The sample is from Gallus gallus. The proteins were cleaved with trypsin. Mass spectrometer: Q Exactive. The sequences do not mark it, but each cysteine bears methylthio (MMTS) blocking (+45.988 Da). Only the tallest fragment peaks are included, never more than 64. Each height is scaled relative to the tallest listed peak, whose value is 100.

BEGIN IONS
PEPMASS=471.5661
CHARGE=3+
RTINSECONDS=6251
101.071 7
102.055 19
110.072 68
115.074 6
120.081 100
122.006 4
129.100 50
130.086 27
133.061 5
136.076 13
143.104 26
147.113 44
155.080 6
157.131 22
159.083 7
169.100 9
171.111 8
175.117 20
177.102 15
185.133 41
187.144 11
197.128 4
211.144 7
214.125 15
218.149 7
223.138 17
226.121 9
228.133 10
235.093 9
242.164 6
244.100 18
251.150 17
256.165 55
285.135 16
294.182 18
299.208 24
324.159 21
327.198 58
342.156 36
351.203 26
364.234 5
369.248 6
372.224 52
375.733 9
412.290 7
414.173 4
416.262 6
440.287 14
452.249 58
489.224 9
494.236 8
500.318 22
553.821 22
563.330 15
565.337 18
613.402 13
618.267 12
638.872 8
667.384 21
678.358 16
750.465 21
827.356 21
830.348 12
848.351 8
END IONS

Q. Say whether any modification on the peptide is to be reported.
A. No, there is none to report.

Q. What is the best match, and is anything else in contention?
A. {"GFHFEETLTGFK": "very strong"}

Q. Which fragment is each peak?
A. 102.055 [Imm-E]; 110.072 [Imm-H]; 120.081 [Imm-F]; 130.086 [y1-NH3]; 147.113 [y1]; 177.102 [a2]; 294.182 [y2]; 342.156 [b3]; 351.203 [y3]; 452.249 [y4]; 489.224 [b4]; 565.337 [y5]; 618.267 [b5]; 830.348 [b7-H2O]; 848.351 [b7]

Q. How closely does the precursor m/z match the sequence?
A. The error is -0.5 ppm relative to the theoretical m/z of 471.5663.